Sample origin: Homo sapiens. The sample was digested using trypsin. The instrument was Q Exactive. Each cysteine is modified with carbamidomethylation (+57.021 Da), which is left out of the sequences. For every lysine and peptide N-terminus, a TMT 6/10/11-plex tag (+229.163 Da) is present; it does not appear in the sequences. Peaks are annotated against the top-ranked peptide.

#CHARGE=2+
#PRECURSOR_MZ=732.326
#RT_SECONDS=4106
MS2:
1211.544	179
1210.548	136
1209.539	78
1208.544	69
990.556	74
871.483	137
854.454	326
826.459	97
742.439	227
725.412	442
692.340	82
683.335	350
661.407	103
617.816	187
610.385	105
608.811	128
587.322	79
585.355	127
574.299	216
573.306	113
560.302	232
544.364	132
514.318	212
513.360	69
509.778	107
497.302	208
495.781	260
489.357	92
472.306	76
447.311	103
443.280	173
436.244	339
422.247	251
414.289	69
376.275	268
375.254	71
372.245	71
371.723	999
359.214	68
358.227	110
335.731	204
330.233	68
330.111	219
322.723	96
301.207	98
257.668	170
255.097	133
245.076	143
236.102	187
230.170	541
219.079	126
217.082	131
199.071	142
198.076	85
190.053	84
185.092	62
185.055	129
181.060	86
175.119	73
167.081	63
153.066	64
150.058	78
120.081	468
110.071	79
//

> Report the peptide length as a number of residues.
It has 9 residues.

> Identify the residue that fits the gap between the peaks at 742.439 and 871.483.
The spacing of 129.044 matches glutamate (E), whose residue mass is 129.043.

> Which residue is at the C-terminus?
It is methionine (M).

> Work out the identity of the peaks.
150.058 is y1+ +M, 358.227 is b1+ +Q, 742.439 is b4+ +RID, 371.723 is b4++, 871.483 is b5+ +E, 436.244 is b5++, 509.778 is b6++ +F, 574.299 is b7++ +E, 219.079 is y2-H3PO4+, 497.302 is b2-NH3+, 610.385 is b3-NH3+, 725.412 is b4-NH3+, 854.454 is b5-NH3+, 608.811 is b8-H3PO4++, 330.233 is a1+, 683.335 is prec-H3PO4++, 217.082 is DE-CO internal, 245.076 is DE internal, 120.081 is imm F, 230.170 is whole tag

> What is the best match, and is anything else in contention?
1. QRIDEFES[Phospho]M, probability 99%

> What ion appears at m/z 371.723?
m/z 371.723, ion b4++, the first 4 residues (QRID), charge 2+.

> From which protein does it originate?
Ermin (ERMN, Q8TAM6), residues 273 to 281; number of other genes with the same peptide: 1.